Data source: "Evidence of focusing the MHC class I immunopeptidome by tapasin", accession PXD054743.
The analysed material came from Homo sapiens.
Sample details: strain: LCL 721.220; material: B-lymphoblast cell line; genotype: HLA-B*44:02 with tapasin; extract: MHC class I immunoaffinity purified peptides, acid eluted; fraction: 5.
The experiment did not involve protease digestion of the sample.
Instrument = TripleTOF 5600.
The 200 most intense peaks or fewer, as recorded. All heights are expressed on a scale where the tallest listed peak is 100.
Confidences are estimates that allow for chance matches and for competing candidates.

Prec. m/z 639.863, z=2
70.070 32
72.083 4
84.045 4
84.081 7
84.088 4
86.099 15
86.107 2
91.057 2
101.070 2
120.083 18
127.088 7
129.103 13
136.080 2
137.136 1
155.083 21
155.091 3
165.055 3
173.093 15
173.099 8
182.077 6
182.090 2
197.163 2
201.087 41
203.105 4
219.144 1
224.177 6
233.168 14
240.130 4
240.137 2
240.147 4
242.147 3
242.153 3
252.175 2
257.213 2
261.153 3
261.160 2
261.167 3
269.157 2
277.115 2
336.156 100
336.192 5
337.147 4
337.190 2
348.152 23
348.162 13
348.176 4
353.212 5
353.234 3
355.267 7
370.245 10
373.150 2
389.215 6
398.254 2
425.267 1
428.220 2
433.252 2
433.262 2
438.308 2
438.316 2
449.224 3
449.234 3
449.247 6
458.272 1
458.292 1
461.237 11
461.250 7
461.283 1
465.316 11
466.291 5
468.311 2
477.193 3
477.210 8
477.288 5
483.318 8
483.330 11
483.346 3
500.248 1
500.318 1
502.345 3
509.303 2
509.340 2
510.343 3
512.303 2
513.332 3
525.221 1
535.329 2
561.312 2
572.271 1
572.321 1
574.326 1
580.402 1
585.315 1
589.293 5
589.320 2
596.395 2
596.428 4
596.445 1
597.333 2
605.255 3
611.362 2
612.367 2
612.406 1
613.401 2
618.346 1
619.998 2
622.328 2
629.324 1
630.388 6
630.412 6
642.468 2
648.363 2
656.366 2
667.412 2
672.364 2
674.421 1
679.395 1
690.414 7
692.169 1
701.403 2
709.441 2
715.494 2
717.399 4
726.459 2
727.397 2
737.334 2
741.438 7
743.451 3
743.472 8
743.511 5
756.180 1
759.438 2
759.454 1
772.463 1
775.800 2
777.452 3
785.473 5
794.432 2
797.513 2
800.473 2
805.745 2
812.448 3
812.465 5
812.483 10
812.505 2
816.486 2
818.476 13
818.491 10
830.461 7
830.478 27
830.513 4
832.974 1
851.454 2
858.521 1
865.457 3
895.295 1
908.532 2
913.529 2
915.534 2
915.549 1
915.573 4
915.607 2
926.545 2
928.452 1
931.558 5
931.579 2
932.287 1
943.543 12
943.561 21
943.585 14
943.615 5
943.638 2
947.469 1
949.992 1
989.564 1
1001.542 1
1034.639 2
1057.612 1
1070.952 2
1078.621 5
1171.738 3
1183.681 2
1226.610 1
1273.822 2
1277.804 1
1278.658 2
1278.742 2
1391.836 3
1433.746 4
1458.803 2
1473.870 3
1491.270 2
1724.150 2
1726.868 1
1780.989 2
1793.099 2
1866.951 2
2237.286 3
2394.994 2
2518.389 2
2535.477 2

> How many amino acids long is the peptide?
A total of 11 residues.

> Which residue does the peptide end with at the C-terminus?
Tyrosine (Y).

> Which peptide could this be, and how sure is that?
AEFLQKLLPGY
Est. probability: 99%
Also possible: none

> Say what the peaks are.
y3: 336.16
y4: 449.23
y6: 690.41
y7: 818.48
y8: 931.56
y8++: 466.29
y9: 1078.62
b2: 201.09
b3: 348.15
b4: 461.24
b5: 589.29
b6: 717.40
b7: 830.48
b8: 943.56
b5-NH3: 572.27
b7-H2O: 812.47
b8-NH3: 926.55
b9-NH3++: 512.30
a2: 173.09
internal PG-CO: 127.09
internal PG: 155.08
internal LQ: 242.15
internal FL: 261.16
internal EF: 277.12
internal KLL: 355.27
internal LQK: 370.25
internal FLQ: 389.22
internal LQKL: 483.33
E-H2O immonium: 84.05
K-NH3 immonium: 84.08
L/I immonium: 86.10
Q immonium: 101.07
F immonium: 120.08